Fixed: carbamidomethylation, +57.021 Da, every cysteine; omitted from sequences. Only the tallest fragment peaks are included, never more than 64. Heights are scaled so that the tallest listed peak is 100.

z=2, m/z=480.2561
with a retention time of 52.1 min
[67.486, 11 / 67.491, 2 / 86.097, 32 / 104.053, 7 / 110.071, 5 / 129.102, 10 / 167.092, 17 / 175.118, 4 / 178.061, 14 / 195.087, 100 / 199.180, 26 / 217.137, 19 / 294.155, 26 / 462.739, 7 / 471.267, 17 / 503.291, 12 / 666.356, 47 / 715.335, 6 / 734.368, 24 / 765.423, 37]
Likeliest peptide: GHVYGLSAR
How sure: 0.99
Close rivals: none
PTMs: none
Theoretical neutral mass: 958.4985 Da
Precursor error: -0.9 ppm
Share of listed intensity explained: 66%
Organism: Pseudomonas putida
Measured neutral mass: 958.498 Da
Peaks accounted for:
y(1)+: 175.118
y(5)+: 503.291
y(6)+: 666.356
y(7)+: 765.423
b(2)+: 195.087
b(3)+: 294.155
a(2)+: 167.092
imm(L/I): 86.097
imm(H): 110.071

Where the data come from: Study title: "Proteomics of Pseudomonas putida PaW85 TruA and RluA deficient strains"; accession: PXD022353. Organism(s): Pseudomonas putida KT2440. Conditions of this sample: strain: PaW85 (KT2440 isogenic); material: whole cells; genotype: truA deletion; medium: M9 glucose + casamino acids; time: mid-log phase. Digestion enzyme: trypsin. Measured on LTQ Orbitrap XL.